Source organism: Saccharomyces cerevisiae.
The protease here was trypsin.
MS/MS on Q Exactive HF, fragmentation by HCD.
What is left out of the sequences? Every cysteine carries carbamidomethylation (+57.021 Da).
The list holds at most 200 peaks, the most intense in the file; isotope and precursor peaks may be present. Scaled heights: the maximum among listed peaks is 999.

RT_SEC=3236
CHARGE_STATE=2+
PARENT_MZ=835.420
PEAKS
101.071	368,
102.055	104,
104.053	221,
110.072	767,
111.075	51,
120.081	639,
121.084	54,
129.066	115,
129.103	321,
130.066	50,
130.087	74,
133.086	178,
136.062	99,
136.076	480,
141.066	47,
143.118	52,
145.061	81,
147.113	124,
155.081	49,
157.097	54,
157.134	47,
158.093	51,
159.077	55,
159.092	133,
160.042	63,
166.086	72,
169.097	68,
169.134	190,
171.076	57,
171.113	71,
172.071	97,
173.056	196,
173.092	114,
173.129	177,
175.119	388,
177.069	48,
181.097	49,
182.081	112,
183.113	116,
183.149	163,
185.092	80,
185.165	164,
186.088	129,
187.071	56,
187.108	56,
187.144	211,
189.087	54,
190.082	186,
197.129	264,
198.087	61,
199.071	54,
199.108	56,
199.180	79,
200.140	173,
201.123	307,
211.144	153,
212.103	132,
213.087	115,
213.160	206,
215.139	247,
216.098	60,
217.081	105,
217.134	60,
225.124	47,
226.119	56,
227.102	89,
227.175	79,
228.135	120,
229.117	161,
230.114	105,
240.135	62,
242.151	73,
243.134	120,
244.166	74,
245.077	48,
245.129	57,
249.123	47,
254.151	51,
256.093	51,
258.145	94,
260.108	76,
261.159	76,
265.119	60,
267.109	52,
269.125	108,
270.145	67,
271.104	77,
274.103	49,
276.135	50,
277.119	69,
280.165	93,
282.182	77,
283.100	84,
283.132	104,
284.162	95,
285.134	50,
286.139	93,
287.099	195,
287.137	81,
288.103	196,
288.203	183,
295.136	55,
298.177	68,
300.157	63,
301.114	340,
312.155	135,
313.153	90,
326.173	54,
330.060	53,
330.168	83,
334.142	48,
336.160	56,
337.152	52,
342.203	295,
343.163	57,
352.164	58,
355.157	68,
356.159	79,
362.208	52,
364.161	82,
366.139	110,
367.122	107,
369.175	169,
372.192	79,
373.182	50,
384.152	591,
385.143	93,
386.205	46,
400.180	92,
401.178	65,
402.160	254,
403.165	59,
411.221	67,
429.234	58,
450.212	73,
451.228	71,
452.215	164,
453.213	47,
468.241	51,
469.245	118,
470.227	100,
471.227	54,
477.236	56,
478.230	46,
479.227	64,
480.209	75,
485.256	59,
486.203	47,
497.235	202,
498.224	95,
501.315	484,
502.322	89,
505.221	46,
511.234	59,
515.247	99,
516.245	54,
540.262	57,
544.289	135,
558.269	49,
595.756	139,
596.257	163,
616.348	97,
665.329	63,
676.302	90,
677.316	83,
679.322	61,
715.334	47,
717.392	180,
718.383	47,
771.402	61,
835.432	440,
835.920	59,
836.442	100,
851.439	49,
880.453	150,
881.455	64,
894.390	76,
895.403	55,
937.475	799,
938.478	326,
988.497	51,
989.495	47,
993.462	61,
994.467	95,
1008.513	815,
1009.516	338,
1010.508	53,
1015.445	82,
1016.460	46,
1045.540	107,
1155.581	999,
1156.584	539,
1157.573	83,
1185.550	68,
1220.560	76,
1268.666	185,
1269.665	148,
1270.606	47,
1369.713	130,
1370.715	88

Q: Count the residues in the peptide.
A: Residue count: 15.

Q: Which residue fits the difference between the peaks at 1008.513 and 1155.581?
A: Peak-to-peak difference 147.068; matches phenylalanine (F), residue mass 147.068.

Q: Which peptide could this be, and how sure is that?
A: DGQTLFAGYTDNVIR (highly likely, 90%)

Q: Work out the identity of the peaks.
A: 175.119 (y1), 288.203 (y2), 501.315 (y4), 616.348 (y5), 717.392 (y6), 880.453 (y7), 937.475 (y8), 469.245 (y8 2+), 1008.513 (y9), 1155.581 (y10), 1268.666 (y11), 1369.713 (y12), 173.056 (b2), 301.114 (b3), 402.160 (b4), 515.247 (b5), 158.093 (y1-NH3), 384.152 (b4-H2O), 497.235 (b5-H2O), 498.224 (b5-NH3), 145.061 (a2), 129.066 (int AG), 185.165 (int VI-CO), 186.088 (int GQ), 187.144 (int TL-CO), 189.087 (int TD-CO), 197.129 (int TL-H2O), 199.071 (int TD-H2O), 212.103 (int QT-H2O), 213.160 (int VI), 215.139 (int TL), 217.081 (int TD), 230.114 (int QT), 261.159 (int LF), 265.119 (int YT), 269.125 (int GQT-H2O), 276.135 (int FAG), 287.137 (int GQT), 362.208 (int TLF), 101.071 (imm(Q)), 120.081 (imm(F)), 136.076 (imm(Y)), 121.084 (imm(F) isotope), 403.165 (b4 isotope), 502.322 (y4 isotope), 881.455 (y7 isotope), 938.478 (y8 isotope), 1009.516 (y9 isotope), 1156.584 (y10 isotope), 1269.665 (y11 isotope), 1370.715 (y12 isotope)

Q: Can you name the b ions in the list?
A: b2, b3, b4 and b5.

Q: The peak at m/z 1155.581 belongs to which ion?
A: At m/z 1155.581: y10, corresponding to the last 10 residues (FAGYTDNVIR), charge 1+.

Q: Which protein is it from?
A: Small ribosomal subunit protein RACK1 (ASC1, P38011), residues 297 to 311.

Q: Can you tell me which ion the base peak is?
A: m/z 1155.581 is y10: the last 10 residues (FAGYTDNVIR), charge 1+.